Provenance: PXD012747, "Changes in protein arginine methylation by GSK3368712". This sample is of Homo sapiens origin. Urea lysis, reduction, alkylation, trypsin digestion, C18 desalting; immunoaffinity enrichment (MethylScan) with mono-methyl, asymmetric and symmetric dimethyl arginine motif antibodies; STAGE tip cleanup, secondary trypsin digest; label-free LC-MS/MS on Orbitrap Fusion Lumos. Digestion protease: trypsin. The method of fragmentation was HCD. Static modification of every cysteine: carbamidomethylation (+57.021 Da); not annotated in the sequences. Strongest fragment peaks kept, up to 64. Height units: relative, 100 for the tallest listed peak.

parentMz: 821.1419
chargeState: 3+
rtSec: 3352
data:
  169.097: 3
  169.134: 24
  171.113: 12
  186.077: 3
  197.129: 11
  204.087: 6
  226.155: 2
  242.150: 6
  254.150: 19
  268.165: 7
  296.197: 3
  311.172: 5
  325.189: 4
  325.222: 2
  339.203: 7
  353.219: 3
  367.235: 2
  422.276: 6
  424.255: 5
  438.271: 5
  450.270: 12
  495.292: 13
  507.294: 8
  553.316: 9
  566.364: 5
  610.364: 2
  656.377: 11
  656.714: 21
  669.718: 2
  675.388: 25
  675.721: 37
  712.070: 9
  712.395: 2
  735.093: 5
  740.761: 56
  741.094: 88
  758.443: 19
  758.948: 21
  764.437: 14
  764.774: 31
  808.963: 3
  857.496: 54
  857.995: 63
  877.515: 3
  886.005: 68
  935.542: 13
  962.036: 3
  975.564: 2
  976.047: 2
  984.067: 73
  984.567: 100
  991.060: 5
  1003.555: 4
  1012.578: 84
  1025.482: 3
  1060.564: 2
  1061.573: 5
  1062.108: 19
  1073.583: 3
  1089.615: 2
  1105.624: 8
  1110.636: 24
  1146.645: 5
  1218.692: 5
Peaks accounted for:
y10 1105.624
y10++ 553.316
y14++ 758.443
y15++ +T 808.963
y16++ +P 857.496
y17++ +G 886.005
y18++ +V 935.542
y19++ +P 984.067
y20++ +G 1012.578
y21++ +V 1062.108
y22++ +P 1110.636
y22+++ 740.761
y23+++ +A 764.437
b2 +VA 171.113
b3 +A 242.150
b4 +P 339.203
b5 +V 438.271
b6 +G 495.292
y19-NH3++ 975.564
internal-PVG 254.150
internal-APV 268.165
internal-GPVG 311.172
internal-APVG 325.189
internal-VGPV 353.219
internal-PVGPV 450.270
internal-PVGPVG 507.294
y22+++ isotope 741.094
y14++ isotope 758.948
y23+++ isotope 764.774
y16++ isotope 857.995
y19++ isotope 984.567
Leading candidate: VAAPVGPVGPTPTVLPMGAPVPR[Dimethyl]PR
Match confidence: 70%
Also possible: VAAPVGPVGPTPTVLPMGAPVPRPR[Dimethyl] (5%); another sequence or form (25%)
These differ only in where the modification sits.
Observed mass: 2460.404 Da